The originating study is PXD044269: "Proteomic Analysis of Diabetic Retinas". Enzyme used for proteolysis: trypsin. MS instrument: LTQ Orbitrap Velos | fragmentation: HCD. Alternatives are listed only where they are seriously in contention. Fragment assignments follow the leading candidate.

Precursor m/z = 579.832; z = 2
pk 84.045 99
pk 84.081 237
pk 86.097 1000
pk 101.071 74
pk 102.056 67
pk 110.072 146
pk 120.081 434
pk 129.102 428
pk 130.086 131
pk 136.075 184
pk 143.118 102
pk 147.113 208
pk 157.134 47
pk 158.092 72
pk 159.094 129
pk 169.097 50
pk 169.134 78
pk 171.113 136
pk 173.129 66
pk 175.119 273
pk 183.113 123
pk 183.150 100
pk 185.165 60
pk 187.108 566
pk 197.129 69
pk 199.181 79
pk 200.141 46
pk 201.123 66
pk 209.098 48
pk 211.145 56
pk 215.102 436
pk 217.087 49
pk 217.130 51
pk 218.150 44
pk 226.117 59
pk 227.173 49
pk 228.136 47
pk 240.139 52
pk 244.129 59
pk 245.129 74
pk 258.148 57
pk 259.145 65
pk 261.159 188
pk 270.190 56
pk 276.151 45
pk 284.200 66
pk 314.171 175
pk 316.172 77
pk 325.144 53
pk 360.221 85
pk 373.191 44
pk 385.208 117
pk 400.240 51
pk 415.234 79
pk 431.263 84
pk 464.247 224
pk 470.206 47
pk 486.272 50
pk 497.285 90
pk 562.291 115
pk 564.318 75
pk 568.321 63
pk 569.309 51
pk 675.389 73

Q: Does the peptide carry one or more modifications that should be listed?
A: Negative.

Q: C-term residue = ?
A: K (lysine).

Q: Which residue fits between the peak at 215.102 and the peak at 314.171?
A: With a residue mass of 99.068, valine (V) matches the gap of 99.069.

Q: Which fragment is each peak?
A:
y1 +K 147.113
y2 +N 261.159
y3 +V 360.221
y4 +A 431.263
y5 +M 562.291
y6 +I 675.389
b2 +DV 215.102
b3 +V 314.171
b4 +A 385.208
y1-H2O 129.102
y1-NH3 130.086
y2-NH3 244.129
a2 187.108
internal AVIM 415.234
immonium K-NH3 84.081
immonium L/I 86.097

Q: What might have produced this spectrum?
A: DVVAVIMAVNK
Match probability: 99%

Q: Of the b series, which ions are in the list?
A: b2, b3 and b4.